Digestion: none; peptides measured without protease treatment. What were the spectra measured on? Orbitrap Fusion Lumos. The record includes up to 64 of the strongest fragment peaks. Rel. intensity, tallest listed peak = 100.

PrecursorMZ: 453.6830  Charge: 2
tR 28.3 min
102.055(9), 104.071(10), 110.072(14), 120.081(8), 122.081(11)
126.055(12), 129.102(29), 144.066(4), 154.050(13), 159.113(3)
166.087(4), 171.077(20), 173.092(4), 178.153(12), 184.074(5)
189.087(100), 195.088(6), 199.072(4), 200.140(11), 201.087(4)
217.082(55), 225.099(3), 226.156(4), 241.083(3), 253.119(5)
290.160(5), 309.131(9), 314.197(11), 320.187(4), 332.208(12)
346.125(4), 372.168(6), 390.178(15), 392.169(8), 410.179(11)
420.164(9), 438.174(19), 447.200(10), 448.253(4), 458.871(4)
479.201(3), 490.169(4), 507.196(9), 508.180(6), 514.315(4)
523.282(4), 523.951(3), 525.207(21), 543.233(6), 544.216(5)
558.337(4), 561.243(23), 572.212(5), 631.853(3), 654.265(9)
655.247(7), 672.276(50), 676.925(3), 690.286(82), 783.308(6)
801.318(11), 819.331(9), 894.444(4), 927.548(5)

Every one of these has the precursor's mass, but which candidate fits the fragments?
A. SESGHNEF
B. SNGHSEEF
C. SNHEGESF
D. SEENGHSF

Best fit: D
Compare the matched b and y ions: 4 for A, 2 for B, 4 for C and 9 for D.

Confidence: firm
Peak labels: 166.087 = y1 | 253.119 = y2 | 390.178 = y3 | 447.200 = y4 | 561.243 = y5 | 690.286 = y6 | 819.331 = y7 | 217.082 = b2 | 346.125 = b3 | 372.168 = y3-H2O | 543.233 = y5-H2O | 544.216 = y5-NH3 | 672.276 = y6-H2O | 801.318 = y7-H2O | 199.072 = b2-H2O | 189.087 = a2 | 195.088 = int. GH | 225.099 = int. HS | 309.131 = int. NGH | 438.174 = int. ENGH | 102.055 = immonium E | 110.072 = immonium H | 120.081 = immonium F